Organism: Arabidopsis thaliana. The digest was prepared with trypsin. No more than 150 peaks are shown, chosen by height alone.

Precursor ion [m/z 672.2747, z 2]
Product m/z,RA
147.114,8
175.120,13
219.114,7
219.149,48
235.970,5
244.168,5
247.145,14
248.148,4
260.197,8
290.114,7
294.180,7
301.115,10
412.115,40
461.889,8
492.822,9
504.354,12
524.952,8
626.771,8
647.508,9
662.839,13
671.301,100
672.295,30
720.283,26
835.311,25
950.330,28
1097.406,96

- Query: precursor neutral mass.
  Taking the proton mass 1.00728 off the m/z and then multiplying by 2 gives 1342.535 Da.

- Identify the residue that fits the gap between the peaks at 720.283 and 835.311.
  With a residue mass of 115.027, aspartate (D) matches the gap of 115.028.

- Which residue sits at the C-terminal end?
  Arginine [R].

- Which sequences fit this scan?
  FVFDDGEDEDR, 0.99

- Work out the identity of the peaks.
  175.120 (y1), 720.283 (y6), 835.311 (y7), 950.330 (y8), 1097.406 (y9), 247.145 (b2), 219.149 (a2), 248.148 (b2 M+1)

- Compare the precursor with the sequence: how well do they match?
  The mass error is +2.6 ppm, as the calculated m/z is 672.2729.

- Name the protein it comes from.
  CCHC-type domain-containing protein (AN1_LOCUS14673, A0A654FI58), residues 10 to 20 (other genes whose proteins hold it: 4).

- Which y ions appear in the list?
  y1, y6, y7, y8 and y9.